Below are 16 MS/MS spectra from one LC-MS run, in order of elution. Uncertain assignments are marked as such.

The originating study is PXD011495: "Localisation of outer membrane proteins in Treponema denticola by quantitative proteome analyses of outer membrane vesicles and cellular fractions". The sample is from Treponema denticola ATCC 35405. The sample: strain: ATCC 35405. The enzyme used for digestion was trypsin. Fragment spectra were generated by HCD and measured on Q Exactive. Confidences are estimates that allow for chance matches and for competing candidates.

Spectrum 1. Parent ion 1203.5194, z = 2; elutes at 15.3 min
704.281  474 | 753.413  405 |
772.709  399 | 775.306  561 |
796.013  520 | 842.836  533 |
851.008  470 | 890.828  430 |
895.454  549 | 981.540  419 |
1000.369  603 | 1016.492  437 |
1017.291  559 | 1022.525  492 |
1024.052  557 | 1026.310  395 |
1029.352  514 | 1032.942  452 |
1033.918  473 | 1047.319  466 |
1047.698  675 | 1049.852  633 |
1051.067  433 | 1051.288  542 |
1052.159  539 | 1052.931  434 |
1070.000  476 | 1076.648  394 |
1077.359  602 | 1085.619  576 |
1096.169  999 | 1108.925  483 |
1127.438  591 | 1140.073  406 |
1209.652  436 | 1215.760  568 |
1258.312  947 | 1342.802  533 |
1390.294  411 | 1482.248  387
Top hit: no reliable match

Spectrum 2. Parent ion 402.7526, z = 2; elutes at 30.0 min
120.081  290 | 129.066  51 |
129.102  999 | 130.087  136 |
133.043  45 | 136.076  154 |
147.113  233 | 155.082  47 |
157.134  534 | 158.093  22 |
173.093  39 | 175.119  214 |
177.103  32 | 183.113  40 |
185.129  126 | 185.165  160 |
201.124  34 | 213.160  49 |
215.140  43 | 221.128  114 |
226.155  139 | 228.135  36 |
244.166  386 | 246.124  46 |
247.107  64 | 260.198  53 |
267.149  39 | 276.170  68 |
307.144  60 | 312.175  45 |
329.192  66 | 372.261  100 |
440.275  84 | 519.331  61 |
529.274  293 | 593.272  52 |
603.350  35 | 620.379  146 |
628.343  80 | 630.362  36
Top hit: ALTFKPK
Assignment confidence: fairly confident, 95%
Intensity explained: 61%
Protein: Peptidase, M20/M25/M40 family (TDE_0450, Q73QJ3)
Annotated peaks: 129.102: y1-H2O | 157.134: a2 | 244.166: y2 | 120.081: immonium F | 147.113: y1 | 620.379: y5 | 226.155: y2-H2O | 130.087: y1-NH3 | 185.129: b2 | 372.261: y3 | 519.331: y4 | 603.350: y5-NH3

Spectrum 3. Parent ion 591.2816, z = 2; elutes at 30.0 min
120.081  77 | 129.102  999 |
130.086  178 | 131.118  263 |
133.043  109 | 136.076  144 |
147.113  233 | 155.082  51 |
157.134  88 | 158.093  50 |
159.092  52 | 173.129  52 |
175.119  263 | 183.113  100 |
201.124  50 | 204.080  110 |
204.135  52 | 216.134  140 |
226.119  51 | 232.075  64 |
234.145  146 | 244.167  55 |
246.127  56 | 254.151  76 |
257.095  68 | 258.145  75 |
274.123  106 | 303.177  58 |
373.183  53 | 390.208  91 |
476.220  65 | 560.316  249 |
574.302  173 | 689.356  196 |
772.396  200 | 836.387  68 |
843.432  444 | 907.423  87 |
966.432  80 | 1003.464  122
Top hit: SKNYDGPWSK
Assignment confidence: leaning, 75%
Other contenders: IC(+57.02)AM(+15.99)EGLSQR with an M+1 precursor - doubtful, 15%
The fragments do not clearly separate these candidates.
Annotated peaks, assuming the first: 129.102: y1-H2O | 147.113: y1 | 130.086: y1-NH3 | 574.302: y5 | 234.145: y2 | 136.076: immonium Y | 216.134: b2 | 966.432: y8 | 159.092: immonium W

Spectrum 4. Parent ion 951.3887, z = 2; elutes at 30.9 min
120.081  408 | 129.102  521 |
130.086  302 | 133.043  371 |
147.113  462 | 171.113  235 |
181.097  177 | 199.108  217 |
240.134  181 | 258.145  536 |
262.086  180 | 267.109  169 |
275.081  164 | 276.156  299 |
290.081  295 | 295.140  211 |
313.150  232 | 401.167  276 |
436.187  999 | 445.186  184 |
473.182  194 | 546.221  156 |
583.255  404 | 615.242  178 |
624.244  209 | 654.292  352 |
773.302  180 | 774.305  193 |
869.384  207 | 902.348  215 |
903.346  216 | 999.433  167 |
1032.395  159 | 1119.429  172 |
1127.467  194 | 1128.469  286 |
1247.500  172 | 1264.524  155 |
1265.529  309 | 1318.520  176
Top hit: unassigned

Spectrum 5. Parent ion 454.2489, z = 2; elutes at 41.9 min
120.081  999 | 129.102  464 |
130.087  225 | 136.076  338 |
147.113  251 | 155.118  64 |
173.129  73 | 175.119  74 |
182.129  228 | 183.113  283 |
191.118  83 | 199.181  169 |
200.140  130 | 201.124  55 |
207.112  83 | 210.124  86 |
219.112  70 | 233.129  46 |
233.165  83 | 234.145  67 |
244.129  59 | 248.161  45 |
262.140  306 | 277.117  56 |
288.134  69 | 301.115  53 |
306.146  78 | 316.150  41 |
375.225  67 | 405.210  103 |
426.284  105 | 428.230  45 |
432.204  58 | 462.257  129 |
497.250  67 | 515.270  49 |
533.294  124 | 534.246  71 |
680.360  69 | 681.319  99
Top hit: QVFASIDK
Assignment confidence: confident, 98%
Intensity explained: 67%
Protein: Protein-glutamate methylesterase/protein-glutamine glutaminase (cheB, P62646)
Annotated peaks: 120.081: immonium F | 129.102: y1-H2O | 262.140: y2 | 183.113: internal-SI-H2O | 147.113: y1 | 130.087: y1-NH3 | 200.140: a2 | 462.257: y4 | 533.294: y5 | 210.124: b2-H2O | 191.118: internal-FA-CO | 306.146: internal-FAS | 173.129: internal-SI-CO | 219.112: internal-FA | 288.134: internal-FAS-H2O | 680.360: y6 | 375.225: y3 | 244.129: y2-H2O | 201.124: internal-SI | 428.230: b4-H2O | 316.150: internal-SID

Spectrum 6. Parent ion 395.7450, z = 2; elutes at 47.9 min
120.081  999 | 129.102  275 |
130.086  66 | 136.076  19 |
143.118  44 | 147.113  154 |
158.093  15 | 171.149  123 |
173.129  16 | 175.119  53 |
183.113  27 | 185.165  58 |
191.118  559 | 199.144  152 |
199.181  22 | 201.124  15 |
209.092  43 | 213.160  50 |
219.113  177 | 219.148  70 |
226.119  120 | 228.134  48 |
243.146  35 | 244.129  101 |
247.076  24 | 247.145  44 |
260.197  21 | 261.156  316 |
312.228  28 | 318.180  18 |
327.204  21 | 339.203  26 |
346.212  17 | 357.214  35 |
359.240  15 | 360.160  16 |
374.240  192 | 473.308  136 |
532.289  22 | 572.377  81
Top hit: AFVVLNK
Assignment confidence: fairly confident, 85%
Other contenders: another sequence or form - doubtful, 15%
Intensity explained: 88%
Protein: AMP-binding protein (TDE_0040, Q73RP5)
Annotated peaks: 120.081: immonium F | 191.118: a2 | 261.156: y2 | 129.102: y1-H2O | 374.240: y3 | 219.113: b2 | 147.113: y1 | 199.144: internal-VV | 473.308: y4 | 171.149: internal-VV-CO | 244.129: y2-NH3 | 572.377: y5 | 219.148: internal-FV-CO | 130.086: y1-NH3 | 185.165: internal-VL-CO | 213.160: internal-VL | 228.134: internal-LN | 247.145: internal-FV | 357.214: y3-NH3 | 243.146: y2-H2O | 312.228: internal-VVL | 327.204: internal-VLN | 318.180: b3 | 346.212: internal-FVV

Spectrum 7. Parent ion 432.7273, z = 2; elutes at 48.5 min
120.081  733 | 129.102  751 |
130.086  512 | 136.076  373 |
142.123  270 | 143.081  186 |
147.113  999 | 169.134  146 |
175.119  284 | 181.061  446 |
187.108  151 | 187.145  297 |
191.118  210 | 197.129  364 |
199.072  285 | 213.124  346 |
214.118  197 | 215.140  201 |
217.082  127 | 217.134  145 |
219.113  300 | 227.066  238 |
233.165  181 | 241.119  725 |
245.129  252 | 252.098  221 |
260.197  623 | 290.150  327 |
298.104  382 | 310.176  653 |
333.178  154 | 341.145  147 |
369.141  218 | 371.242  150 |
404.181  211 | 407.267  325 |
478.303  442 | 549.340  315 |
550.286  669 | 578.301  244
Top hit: EDAAAFLK
Assignment confidence: fairly confident, 95%
Intensity explained: 45%
Protein: CTP synthase (pyrG, Q73J84)
Annotated peaks: 147.113: y1 | 129.102: y1-H2O | 120.081: immonium F | 260.197: y2 | 130.086: y1-NH3 | 478.303: y4 | 298.104: b3-H2O | 290.150: internal-AAF | 407.267: y3 | 549.340: y5 | 227.066: b2-H2O | 369.141: b4-H2O | 214.118: internal-AAA | 217.082: a2

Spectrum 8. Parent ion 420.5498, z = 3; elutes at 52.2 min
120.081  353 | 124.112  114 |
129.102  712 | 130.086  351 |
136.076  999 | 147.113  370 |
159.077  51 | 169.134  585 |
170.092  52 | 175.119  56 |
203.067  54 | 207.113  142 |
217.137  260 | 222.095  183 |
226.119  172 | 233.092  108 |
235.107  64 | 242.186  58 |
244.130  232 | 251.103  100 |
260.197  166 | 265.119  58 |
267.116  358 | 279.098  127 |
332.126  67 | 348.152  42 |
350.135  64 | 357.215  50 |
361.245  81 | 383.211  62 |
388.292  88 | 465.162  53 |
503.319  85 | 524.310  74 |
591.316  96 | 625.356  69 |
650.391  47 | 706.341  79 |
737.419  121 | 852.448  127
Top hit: IMYDSFDKIK
Assignment confidence: confident, 99%
Intensity explained: 68%
Protein: Small ribosomal subunit protein uS7 (rpsG, Q73NV4)
Annotated peaks: 136.076: immonium Y | 129.102: y1-H2O | 147.113: y1 | 120.081: immonium F | 130.086: y1-NH3 | 217.137: a2 | 244.130: internal-DK | 260.197: y2 | 207.113: internal-SF-CO | 279.098: internal-YD | 852.448: y7 | 737.419: y6 | 251.103: internal-YD-CO | 388.292: y3 | 503.319: y4 | 332.126: internal-DSF-H2O | 350.135: internal-DSF | 235.107: internal-SF | 242.186: y2-H2O | 203.067: internal-DS | 465.162: internal-DSFD | 357.215: internal-DKI | 650.391: y5

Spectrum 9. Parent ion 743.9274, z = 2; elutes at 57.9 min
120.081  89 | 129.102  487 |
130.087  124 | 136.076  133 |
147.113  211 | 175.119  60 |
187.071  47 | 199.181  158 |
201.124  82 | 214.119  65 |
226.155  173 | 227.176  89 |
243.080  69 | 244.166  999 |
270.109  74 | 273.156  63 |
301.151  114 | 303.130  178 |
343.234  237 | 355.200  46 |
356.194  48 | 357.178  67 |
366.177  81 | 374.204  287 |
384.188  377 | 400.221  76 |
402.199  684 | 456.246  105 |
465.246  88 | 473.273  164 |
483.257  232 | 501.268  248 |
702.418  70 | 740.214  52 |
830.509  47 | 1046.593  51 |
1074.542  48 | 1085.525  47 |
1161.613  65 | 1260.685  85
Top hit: IIVDSEKIETAIR
Assignment confidence: fairly confident, 90%
Intensity explained: 10%
Protein: HD domain protein (TDE_2279, Q73KD9)
Annotated peaks: 199.181: a2 | 227.176: b2 | 1260.685: y11 | 702.418: y6 | 1161.613: y10 | 175.119: y1 | 1046.593: y9 | 830.509: y7

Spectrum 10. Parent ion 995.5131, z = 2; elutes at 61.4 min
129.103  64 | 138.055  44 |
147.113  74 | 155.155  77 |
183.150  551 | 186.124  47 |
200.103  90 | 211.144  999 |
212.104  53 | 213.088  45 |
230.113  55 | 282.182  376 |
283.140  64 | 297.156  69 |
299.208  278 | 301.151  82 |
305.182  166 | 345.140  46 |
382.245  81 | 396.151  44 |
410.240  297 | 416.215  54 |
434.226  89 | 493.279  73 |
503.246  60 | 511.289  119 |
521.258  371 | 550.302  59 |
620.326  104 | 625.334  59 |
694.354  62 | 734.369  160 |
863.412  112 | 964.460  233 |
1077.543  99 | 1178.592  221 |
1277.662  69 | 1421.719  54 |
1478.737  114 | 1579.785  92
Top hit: not identified

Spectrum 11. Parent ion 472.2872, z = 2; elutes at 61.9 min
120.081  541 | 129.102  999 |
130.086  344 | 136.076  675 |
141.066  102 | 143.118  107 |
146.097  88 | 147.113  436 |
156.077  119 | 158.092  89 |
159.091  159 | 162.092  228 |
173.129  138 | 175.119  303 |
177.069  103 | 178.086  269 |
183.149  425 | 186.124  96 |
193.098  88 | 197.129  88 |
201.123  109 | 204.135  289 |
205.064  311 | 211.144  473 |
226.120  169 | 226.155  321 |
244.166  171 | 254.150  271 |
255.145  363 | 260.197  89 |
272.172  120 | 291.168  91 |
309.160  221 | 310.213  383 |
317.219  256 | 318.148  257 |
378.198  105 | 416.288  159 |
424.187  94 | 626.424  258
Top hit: M(+15.99)GIPIVLGK
Assignment confidence: fairly confident, 95%
Intensity explained: 43%
Protein: FtsK/SpoIIIE family protein (TDE_0173, Q73RB8)
Annotated peaks: 129.102: y1-H2O | 147.113: y1 | 310.213: internal-PIV | 130.086: y1-NH3 | 205.064: b2 | 204.135: y2 | 254.150: b3-CH4SO | 626.424: y6 | 318.148: b3 | 317.219: y3 | 416.288: y4 | 177.069: a2 | 141.066: b2-CH4SO | 186.124: y2-H2O

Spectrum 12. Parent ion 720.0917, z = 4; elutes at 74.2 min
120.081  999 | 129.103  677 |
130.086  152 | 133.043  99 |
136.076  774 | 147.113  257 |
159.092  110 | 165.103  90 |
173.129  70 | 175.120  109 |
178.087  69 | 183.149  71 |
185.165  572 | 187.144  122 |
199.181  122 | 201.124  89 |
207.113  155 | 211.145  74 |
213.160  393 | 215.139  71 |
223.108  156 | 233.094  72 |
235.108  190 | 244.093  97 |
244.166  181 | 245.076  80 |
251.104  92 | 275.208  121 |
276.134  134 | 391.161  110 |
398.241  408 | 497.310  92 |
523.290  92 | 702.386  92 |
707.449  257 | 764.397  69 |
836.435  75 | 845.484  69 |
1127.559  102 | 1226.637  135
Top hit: not identified

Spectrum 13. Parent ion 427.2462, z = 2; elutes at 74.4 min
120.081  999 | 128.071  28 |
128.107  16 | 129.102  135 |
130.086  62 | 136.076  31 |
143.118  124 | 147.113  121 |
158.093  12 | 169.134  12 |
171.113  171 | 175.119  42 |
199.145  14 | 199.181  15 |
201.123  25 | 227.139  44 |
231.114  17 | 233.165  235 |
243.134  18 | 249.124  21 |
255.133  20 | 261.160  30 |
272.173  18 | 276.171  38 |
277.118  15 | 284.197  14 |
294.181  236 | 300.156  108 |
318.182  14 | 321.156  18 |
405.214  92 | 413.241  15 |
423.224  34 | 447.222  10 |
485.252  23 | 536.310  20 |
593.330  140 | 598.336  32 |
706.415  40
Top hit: FLGLEFK
Assignment confidence: fairly confident, 95%
Intensity explained: 88%
Protein: Flagellar filament outer layer protein FlaA, putative (TDE_1408, Q73MU9)
Annotated peaks: 120.081: immonium F | 294.181: y2 | 233.165: a2 | 171.113: internal-LG | 593.330: y5 | 129.102: y1-H2O | 143.118: internal-LG-CO | 147.113: y1 | 300.156: internal-GLE | 405.214: y3-H2O | 130.086: y1-NH3 | 706.415: y6 | 276.171: y2-H2O | 423.224: y3 | 261.160: b2 | 249.124: internal-EF-CO | 536.310: y4 | 243.134: internal-LE | 277.118: internal-EF | 413.241: internal-LGLE | 318.182: b3 | 284.197: internal-LGL | 447.222: internal-GLEF

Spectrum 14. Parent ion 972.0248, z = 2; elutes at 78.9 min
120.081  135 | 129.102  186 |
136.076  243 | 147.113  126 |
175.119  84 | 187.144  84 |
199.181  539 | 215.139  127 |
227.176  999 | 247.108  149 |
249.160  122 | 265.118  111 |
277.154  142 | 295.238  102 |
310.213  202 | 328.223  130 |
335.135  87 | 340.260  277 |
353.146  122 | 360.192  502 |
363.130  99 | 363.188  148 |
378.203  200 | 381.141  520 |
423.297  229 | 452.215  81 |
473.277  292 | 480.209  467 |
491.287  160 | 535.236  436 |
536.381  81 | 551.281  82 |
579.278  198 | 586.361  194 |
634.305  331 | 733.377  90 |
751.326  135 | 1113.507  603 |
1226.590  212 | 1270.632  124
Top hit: no confident match

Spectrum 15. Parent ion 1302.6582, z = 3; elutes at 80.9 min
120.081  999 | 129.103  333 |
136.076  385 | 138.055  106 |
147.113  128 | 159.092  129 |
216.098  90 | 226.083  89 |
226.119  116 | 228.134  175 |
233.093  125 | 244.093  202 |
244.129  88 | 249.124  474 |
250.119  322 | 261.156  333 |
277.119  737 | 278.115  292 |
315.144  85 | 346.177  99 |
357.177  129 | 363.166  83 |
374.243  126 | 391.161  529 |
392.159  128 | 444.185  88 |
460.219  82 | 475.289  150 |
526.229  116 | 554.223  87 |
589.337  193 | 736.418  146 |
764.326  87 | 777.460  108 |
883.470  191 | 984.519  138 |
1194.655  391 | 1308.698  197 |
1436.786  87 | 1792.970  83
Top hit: unidentified

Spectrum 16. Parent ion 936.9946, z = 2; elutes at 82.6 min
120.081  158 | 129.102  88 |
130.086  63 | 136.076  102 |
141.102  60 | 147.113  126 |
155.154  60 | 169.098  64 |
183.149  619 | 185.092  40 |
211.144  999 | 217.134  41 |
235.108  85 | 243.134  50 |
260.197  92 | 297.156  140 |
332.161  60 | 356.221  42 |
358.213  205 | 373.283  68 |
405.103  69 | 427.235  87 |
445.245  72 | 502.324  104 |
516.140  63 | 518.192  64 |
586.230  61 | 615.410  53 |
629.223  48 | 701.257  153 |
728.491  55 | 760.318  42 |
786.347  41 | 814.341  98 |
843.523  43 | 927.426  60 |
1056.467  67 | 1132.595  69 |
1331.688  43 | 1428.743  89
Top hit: no confident match